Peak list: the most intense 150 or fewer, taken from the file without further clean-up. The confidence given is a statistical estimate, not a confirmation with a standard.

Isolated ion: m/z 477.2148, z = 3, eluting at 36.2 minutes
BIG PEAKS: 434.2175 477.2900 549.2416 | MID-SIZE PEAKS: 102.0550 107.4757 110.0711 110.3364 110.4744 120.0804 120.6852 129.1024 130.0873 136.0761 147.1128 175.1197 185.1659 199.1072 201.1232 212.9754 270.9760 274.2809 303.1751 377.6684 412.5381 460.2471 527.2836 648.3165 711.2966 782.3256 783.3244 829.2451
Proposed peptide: C(pam)GHGLDGAVDMGAR (confidence 90%)
Mods: propionamide on C1
Molecular formula: C56H92N20O20S2
Cleavages seen: 6 of 13
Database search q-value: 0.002
Source protein: Aldehyde dehydrogenase family 16 member A1 (ALDH16A1, A6QR56)
Protein positions: 332-345
Protein's organism: Bos taurus
Peak labels: y1 = 175.1197; y3 = 303.1751; y4 = 434.2175; y5 = 549.2416; y6 = 648.3165; b7 = 711.2966; b8 = 782.3256; H immonium = 110.0711; b8 iso1 = 783.3244

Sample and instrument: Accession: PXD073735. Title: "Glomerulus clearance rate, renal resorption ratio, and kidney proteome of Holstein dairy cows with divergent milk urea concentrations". The sample analysed here came from Bos taurus. Recorded for this sample: strain: German Holstein; material: kidney cortex and medulla; medium: total mixed ration, 15% crude protein. Proteolysis: trypsin. These spectra were measured on Q Exactive HF.